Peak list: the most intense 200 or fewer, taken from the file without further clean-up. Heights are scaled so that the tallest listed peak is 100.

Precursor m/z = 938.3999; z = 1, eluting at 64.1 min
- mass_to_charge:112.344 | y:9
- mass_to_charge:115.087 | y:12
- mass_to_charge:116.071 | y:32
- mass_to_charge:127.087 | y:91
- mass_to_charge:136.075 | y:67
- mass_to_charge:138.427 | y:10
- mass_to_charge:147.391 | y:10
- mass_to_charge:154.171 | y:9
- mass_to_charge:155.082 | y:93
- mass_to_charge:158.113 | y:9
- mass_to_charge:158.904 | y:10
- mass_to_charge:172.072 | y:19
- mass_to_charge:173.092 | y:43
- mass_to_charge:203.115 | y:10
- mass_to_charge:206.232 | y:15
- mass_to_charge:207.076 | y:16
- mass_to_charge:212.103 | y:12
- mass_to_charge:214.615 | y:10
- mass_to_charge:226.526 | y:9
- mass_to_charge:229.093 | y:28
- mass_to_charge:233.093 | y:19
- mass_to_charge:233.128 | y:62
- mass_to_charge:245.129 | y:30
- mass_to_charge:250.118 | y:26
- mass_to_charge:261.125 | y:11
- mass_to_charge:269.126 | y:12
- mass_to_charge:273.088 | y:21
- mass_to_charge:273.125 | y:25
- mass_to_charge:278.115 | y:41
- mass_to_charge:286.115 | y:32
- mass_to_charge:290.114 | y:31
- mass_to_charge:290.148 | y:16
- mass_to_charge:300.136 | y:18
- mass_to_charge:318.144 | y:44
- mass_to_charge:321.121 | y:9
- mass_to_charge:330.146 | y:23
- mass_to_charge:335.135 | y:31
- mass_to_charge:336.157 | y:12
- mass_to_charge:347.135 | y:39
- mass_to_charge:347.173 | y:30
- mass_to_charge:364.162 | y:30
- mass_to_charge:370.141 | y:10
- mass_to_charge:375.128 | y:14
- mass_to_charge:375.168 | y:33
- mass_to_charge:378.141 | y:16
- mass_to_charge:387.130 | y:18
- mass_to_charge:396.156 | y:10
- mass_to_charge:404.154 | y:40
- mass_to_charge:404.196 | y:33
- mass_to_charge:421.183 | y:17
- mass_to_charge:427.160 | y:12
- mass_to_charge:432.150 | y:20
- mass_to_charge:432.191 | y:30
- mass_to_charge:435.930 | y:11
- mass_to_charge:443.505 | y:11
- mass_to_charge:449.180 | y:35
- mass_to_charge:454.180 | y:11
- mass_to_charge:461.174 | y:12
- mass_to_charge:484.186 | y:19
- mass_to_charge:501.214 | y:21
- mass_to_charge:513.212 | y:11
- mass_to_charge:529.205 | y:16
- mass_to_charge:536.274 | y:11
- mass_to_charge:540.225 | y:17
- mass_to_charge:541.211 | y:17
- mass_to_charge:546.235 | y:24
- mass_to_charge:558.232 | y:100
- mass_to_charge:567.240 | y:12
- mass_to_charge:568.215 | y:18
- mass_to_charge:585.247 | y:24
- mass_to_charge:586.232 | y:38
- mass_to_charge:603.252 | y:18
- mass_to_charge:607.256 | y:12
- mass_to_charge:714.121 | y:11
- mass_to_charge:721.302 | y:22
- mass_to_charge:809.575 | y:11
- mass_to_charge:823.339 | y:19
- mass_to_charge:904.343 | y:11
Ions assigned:
| m/z | ion |
|---|---|
| 116.071 | y(1)+ +P |
| 173.092 | y(2)+ +G |
| 336.157 | y(3)+ +Y |
| 155.082 | b(2)+ +GP |
| 318.144 | b(3)+ +Y |
| 375.168 | b(4)+ +G |
| 432.191 | b(5)+ +G |
| 603.252 | b(7)+ +GN |
| 823.339 | b(9)+ +YG |
| 585.247 | b(7)-H2O+ |
| 586.232 | b(7)-NH3+ |
| 127.087 | a(2)+ |
| 290.148 | a(3)+ |
| 347.173 | a(4)+ |
| 404.196 | a(5)+ |
| 172.072 | int GGG |
| 229.093 | int GGN |
| 278.115 | int YGG |
| 286.115 | int GGGN |
| 335.135 | int GNY |
| 546.235 | int PYGGGN |
| 136.075 | imm Y |
Match: GPYGGGNYGP (secure, 98%)
Formula: C42H55N11O14; Bond coverage: 7 of 9; Protein: Heterogeneous nuclear ribonucleoproteins A2/B1 (HNRNPA2B1, P22626); Position in protein: 329-338; Taxon: Homo sapiens; Precursor neutral mass: 937.393 Da

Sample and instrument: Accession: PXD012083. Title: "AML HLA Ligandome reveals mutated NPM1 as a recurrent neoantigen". Organism(s): Homo sapiens. The study profiles HLA class I and class II (HLA-DR) ligandomes of primary acute myeloid leukemia tumor samples and two AML cell lines to look for endogenous neoantigens from recurrent shared mutations such as NPM1. Thirteen patient PBMC samples were each measured three times with complementary acquisition methods on an Orbitrap Elite, and the cell lines were measured on a Fusion Lumos. Sample details: material: peripheral blood mononuclear cells; clinical group: acute myeloid leukemia; extract: HLA-bound peptides (immunoprecipitation). The workflow contained no protease digestion step. Fragmentation used: HCD.